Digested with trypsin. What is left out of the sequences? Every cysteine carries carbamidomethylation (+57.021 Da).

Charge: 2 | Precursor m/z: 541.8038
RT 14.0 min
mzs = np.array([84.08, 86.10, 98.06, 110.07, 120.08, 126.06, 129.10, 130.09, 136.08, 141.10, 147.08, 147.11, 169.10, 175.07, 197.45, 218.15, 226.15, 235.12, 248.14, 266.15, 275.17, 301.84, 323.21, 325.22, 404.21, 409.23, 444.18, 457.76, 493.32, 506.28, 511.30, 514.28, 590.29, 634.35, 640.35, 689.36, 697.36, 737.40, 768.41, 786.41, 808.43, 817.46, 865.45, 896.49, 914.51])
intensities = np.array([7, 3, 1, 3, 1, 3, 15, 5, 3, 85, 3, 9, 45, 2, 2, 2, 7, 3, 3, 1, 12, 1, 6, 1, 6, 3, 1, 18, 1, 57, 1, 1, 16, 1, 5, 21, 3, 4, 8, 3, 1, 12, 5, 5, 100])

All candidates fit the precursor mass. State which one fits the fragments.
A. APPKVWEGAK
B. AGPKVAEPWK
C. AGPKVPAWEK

APPKVWEGAK, candidate A. b and y ions matched to peaks: 16 for A, 2 for B and 2 for C.

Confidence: confident, 99%
Ions assigned:
m/z 147.11: y1
m/z 218.15: y2
m/z 275.17: y3
m/z 404.21: y4
m/z 590.29: y5
m/z 689.36: y6
m/z 817.46: y7
m/z 409.23: y7++
m/z 914.51: y8
m/z 457.76: y8++
m/z 506.28: y9++
m/z 169.10: b2
m/z 266.15: b3
m/z 493.32: b5
m/z 808.43: b7
m/z 865.45: b8
m/z 129.10: y1-H2O
m/z 130.09: y1-NH3
m/z 896.49: y8-H2O
m/z 248.14: b3-H2O
m/z 141.10: a2
m/z 226.15: internal PK
m/z 323.21: internal PPK
m/z 325.22: internal PKV
m/z 444.18: internal WEGA
m/z 511.30: internal PKVW
m/z 640.35: internal PKVWE
m/z 697.36: internal PKVWEG
m/z 737.40: internal PPKVWE
m/z 84.08: imm. K-NH3